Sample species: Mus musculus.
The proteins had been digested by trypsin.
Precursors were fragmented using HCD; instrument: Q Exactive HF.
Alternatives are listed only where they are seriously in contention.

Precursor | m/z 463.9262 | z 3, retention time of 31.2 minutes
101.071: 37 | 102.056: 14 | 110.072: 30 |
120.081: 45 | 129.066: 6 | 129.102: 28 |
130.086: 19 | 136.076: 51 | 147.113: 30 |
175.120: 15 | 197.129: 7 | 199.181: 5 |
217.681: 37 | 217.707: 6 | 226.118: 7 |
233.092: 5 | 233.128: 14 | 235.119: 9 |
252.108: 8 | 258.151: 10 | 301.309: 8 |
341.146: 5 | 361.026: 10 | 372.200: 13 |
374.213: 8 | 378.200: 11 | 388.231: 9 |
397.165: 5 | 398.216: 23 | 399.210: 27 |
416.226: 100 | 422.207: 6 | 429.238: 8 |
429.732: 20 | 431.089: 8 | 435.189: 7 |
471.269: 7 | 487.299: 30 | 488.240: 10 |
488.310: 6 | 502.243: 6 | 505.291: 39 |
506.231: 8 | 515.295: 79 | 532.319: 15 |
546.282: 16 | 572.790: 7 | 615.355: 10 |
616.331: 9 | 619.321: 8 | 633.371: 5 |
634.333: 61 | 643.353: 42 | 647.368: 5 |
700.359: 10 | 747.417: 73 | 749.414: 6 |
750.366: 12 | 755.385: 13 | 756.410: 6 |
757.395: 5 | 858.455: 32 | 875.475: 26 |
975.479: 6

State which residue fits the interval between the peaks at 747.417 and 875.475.
The gap amounts to 128.058; the matching residue is glutamine (Q) at residue mass 128.059.

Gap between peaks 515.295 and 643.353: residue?
The match is glutamine (Q): gap 128.058, residue mass 128.059.

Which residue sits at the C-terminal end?
Lysine, written K.

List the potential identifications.
RGTTVQLECRVK
How sure: 99%

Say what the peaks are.
147.113 y1+, 505.291 y4+, 634.333 y5+, 747.417 y6+, 374.213 y6++, 875.475 y7+, 416.226 b4+, 515.295 b5+, 258.151 b5++, 643.353 b6+, 129.102 y1-H2O+, 130.086 y1-NH3+, 858.455 y7-NH3+, 429.238 y7-H2O++, 429.732 y7-NH3++, 398.216 b4-H2O+, 388.231 a4+, 487.299 a5+, 615.355 a6+, 502.243 LECR internal, 101.071 imm. Q, 102.056 imm. E
Another precursor seems to contribute: YNHPQGFFSHR, 3+, precursor 463.89. Ions: 175.120 y1+, 399.210 y3+, 546.282 y4+, 750.366 y6+, 975.479 y8+